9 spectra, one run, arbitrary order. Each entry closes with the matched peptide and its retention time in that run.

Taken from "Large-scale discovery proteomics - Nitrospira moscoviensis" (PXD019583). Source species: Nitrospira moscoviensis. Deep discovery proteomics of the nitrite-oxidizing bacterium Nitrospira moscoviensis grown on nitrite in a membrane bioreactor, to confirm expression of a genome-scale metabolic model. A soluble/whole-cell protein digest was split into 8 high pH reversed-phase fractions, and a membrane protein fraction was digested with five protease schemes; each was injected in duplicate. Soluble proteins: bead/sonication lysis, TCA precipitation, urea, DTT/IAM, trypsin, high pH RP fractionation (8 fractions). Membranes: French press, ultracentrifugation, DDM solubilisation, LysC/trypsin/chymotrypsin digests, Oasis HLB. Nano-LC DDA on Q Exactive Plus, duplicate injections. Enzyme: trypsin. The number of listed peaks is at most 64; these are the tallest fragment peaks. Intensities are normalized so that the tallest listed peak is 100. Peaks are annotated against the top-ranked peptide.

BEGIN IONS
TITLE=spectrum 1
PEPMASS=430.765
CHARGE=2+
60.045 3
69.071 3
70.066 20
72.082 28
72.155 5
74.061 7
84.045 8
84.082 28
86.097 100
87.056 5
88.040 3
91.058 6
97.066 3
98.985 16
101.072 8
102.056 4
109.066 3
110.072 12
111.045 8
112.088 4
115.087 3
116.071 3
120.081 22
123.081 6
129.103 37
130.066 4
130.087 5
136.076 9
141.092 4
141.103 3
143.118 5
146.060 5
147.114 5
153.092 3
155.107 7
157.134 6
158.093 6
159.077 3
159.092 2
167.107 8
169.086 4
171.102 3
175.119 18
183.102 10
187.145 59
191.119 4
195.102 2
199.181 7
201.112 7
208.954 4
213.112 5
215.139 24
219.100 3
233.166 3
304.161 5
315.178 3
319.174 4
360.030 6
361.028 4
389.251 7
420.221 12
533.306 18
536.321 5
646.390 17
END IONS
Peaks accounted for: 86.097 (imm L/I), 187.145 (a2), 215.139 (b2), 533.306 (y5), 175.119 (y1), 646.390 (y6), 420.221 (y4), 74.061 (a1), 158.093 (y1-NH3), 112.088 (imm R-NH3), 319.174 (y3), 159.077 (internal TG), 60.045 (imm S)
Rank 1: TLILTGSR
Conf.: high
Next best: none found
Elution time: 14.1 minutes

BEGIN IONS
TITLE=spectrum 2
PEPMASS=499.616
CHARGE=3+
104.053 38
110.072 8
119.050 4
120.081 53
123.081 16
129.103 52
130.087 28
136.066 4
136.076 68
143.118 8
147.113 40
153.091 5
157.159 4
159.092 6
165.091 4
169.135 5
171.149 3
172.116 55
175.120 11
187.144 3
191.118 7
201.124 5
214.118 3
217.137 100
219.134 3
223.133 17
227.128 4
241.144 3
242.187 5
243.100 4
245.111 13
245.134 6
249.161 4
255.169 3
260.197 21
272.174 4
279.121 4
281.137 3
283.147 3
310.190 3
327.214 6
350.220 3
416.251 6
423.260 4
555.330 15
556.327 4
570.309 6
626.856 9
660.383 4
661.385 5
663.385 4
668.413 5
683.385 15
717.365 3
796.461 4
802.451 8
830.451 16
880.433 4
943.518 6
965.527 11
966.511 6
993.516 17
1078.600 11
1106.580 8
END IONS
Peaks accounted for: 217.137 (a2), 136.076 (imm Y), 120.081 (imm F), 129.103 (y1-H2O), 147.113 (y1), 104.053 (imm M), 130.087 (y1-NH3), 260.197 (y2), 683.385 (y11 2+), 626.856 (y10 2+), 245.134 (b2), 327.214 (internal LGR), 570.309 (y9 2+), 242.187 (y2-H2O), 423.260 (y3)
Rank 1: MILGRLDQFYLK
Conf.: high
Next best: none found
Elution time: 30.6 minutes

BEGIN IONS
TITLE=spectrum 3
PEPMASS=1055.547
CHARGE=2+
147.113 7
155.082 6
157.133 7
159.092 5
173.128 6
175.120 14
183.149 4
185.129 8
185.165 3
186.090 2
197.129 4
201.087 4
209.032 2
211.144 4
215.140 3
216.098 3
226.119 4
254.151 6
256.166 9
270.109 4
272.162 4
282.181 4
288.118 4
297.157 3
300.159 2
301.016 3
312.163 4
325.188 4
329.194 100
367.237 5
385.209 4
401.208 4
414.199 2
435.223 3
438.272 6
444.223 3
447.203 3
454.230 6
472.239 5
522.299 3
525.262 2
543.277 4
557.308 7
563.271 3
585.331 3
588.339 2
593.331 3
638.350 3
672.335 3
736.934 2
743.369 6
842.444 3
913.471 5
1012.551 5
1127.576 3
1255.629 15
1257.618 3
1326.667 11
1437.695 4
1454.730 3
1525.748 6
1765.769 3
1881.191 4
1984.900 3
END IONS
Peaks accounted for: 329.194 (y3), 1255.629 (y13), 175.120 (y1), 1326.667 (y14), 256.166 (b3), 185.129 (b2), 157.133 (a2), 557.308 (y5), 454.230 (b5-H2O), 254.151 (internal SLA-H2O), 155.082 (internal PG), 743.369 (y7), 1525.748 (y16), 472.239 (b5), 1012.551 (y10), 913.471 (y9), 312.163 (y3-NH3), 272.162 (internal SLA), 270.109 (internal DPG), 288.118 (internal AES), 201.087 (internal AE), 385.209 (b4), 1437.695 (y15-NH3), 444.223 (y4), 1127.576 (y11), 1454.730 (y15), 842.444 (y8), 638.350 (b7-H2O), 585.331 (b6), 672.335 (y6), 300.159 (internal ADL)
Rank 1: AIAESLAQAGADVAVADLDPGR
Conf.: high
Next best: none found
Elution time: 36.7 minutes

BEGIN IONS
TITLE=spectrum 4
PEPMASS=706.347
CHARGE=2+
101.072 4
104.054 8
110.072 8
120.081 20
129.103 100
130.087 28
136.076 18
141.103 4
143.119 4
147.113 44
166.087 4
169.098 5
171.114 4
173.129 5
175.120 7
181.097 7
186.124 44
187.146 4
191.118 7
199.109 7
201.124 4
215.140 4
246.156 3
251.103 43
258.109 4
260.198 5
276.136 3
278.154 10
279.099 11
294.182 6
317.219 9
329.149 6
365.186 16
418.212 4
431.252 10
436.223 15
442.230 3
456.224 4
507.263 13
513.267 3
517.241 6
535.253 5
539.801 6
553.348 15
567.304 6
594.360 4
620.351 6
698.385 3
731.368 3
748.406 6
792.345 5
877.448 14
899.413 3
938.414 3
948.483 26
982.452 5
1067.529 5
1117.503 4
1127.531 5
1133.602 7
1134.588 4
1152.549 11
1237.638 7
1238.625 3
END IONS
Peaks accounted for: 129.103 (y1-H2O), 186.124 (internal GK), 147.113 (y1), 251.103 (a2), 130.087 (y1-NH3), 948.483 (y9), 136.076 (imm Y), 365.186 (y3), 436.223 (y4), 877.448 (y8), 507.263 (y5), 279.099 (b2), 278.154 (y2), 104.054 (imm M), 1133.602 (y11), 567.304 (y11 2+), 620.351 (y6), 329.149 (internal AEQ), 748.406 (y7), 517.241 (b5-H2O), 535.253 (b5), 101.072 (imm Q), 418.212 (y4-H2O), 258.109 (internal EQ), 442.230 (internal AEQL)
Rank 1: DYGKAEQLAASMK
Conf.: fairly high
Next best: none found
Elution time: 20.3 minutes

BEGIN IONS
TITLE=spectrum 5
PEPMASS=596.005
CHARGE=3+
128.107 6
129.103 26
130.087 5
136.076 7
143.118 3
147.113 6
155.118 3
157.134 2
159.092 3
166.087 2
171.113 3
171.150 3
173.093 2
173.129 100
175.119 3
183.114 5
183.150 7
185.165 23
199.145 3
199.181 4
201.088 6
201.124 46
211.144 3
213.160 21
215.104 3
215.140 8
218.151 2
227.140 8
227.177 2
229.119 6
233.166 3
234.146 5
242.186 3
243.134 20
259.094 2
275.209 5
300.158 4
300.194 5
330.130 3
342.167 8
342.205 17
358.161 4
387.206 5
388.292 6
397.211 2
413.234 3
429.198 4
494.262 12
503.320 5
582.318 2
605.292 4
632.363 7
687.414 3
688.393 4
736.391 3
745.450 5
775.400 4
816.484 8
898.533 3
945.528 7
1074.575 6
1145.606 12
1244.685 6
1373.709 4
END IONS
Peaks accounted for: 173.129 (a2), 201.124 (b2), 129.103 (y1-H2O), 185.165 (internal VL-CO), 213.160 (internal VL), 243.134 (internal LE), 342.205 (internal VLE), 1145.606 (y10), 816.484 (y7), 215.140 (internal LE-CO), 945.528 (y8), 632.363 (y5), 1074.575 (y9), 1244.685 (y11), 388.292 (y3), 229.119 (internal EV), 201.088 (internal AE), 147.113 (y1), 300.194 (b3), 745.450 (y6), 275.209 (y2), 503.320 (y4), 130.087 (y1-NH3), 183.114 (b2-H2O), 429.198 (internal EVAE), 1373.709 (y12), 358.161 (internal LED), 300.158 (internal EVA), 171.113 (internal VA), 143.118 (internal VA-CO), 330.130 (internal AEE), 199.145 (internal VV), 171.150 (internal VV-CO), 242.186 (internal LK), 259.094 (internal EE), 173.093 (internal AE-CO)
Rank 1: TVVLEVAEEALEDLKK
Conf.: fairly high
Next best: none found
Elution time: 37.9 minutes

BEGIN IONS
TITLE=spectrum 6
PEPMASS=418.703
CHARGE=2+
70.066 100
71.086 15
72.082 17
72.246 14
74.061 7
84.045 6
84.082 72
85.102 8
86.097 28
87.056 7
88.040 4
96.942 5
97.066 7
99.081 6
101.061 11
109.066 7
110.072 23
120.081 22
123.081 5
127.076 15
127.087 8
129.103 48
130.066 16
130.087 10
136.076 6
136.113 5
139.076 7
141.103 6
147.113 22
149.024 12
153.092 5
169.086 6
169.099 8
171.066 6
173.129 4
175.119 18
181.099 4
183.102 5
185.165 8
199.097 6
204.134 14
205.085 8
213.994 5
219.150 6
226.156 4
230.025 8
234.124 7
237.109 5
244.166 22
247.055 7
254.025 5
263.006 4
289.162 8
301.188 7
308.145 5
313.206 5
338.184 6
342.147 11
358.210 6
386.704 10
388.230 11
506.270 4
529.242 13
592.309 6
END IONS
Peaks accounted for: 70.066 (imm P), 84.082 (imm K-NH3), 129.103 (y1-H2O), 244.166 (y2), 147.113 (y1), 529.242 (b5-CH4SO), 386.704 (parent-CH4SO 2+), 130.087 (y1-NH3), 87.056 (imm N), 358.210 (y3), 136.076 (imm Y), 592.309 (y5), 226.156 (y2-H2O), 181.099 (b2-CH4SO)
Rank 1: M[+15.9949]PAYNPK
Conf.: high
Next best: none found
Elution time: 5.0 minutes

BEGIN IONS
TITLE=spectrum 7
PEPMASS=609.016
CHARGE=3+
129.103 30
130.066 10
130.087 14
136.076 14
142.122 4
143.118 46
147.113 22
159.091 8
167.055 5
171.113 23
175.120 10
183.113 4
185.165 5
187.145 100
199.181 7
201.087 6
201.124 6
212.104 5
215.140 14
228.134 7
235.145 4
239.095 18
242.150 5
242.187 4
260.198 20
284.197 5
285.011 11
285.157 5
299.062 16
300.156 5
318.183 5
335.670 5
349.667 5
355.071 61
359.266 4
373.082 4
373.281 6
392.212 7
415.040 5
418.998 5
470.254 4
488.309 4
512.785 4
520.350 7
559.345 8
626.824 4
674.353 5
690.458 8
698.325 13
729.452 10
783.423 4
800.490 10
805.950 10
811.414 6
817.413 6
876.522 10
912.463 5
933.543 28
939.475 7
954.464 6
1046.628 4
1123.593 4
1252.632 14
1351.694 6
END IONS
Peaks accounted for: 187.145 (a2), 129.103 (y1-H2O), 147.113 (y1), 260.198 (y2), 130.087 (y1-NH3), 215.140 (b2), 698.325 (internal PEREW), 729.452 (y7), 800.490 (y8), 805.950 (y14 2+), 559.345 (y5), 159.091 (imm W), 811.414 (internal PEREWI), 300.156 (internal AEV), 242.150 (internal IAG), 284.197 (a3), 912.463 (b7), 359.266 (y3), 488.309 (y4), 242.187 (y2-H2O), 783.423 (b14 2+)
Rank 1: TLPEREWIAGLAEVIK
Conf.: high
Next best: none found
Elution time: 35.6 minutes

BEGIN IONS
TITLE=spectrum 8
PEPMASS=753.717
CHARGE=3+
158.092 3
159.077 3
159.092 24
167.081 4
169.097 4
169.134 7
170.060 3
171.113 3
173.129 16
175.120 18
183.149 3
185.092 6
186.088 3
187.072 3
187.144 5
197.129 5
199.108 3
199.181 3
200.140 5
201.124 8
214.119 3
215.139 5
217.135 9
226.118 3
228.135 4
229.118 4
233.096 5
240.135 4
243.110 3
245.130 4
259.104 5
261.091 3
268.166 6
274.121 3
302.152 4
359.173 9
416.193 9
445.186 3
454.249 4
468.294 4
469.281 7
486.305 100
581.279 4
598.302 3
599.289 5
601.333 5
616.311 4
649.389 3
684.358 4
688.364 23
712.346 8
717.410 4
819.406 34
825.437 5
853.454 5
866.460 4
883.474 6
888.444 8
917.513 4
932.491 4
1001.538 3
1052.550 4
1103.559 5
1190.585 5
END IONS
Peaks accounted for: 486.305 (y4), 819.406 (y7), 159.092 (imm W), 688.364 (y6), 175.120 (y1), 173.129 (a2), 359.173 (internal PFN), 416.193 (internal GPFN), 217.135 (internal PF-CO), 201.124 (b2), 469.281 (y4-NH3), 268.166 (internal LGP), 883.474 (b9), 1103.559 (y10), 200.140 (internal NI-CO), 187.144 (internal TL-CO), 601.333 (y5), 215.139 (internal TL), 259.104 (internal SGN), 599.289 (b6-NH3), 197.129 (internal TL-H2O), 1190.585 (y11), 245.130 (internal PF), 228.135 (internal NI), 932.491 (y8), 616.311 (b6), 454.249 (internal PGIW), 302.152 (internal GPF), 468.294 (y4-H2O), 240.135 (b3-H2O), 158.092 (y1-NH3), 445.186 (internal WSGN), 199.108 (internal PT), 274.121 (internal WS), 171.113 (internal LG), 598.302 (b6-H2O)
Rank 1: SLGPFNPGIWSGNIMSDPTLR
Conf.: high
Next best: none found
Elution time: 38.3 minutes

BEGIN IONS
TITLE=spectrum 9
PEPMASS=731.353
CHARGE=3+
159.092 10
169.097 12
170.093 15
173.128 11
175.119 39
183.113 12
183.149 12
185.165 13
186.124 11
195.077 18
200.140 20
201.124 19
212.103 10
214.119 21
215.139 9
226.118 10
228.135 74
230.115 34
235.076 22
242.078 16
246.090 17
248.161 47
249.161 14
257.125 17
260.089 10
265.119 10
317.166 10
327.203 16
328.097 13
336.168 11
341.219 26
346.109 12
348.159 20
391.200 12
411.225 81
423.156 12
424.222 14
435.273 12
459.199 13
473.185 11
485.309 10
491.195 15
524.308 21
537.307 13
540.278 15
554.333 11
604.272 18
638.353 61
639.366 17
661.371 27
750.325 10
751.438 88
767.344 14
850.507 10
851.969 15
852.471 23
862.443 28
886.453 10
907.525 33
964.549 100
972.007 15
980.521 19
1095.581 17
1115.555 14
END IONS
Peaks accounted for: 964.549 (y9), 751.438 (y6), 411.225 (y3), 638.353 (y5), 248.161 (y2), 907.525 (y8), 341.219 (internal INI), 524.308 (y4), 214.119 (internal GGV), 348.159 (internal SM[+15.9949]L), 604.272 (b6), 1095.581 (y10), 246.090 (internal MGG), 257.125 (b3), 242.078 (internal GSD-H2O), 327.203 (internal VIN), 491.195 (b5), 540.278 (b6-CH4SO), 767.344 (b7), 391.200 (internal NIY), 423.156 (internal YGSD), 473.185 (b5-H2O), 850.507 (y7), 260.089 (internal GSD), 750.325 (b7-NH3)
Rank 1: GAQSM[+15.9949]LYGSDAMGGVINIYTK
Conf.: high
Next best: none found
Elution time: 31.7 minutes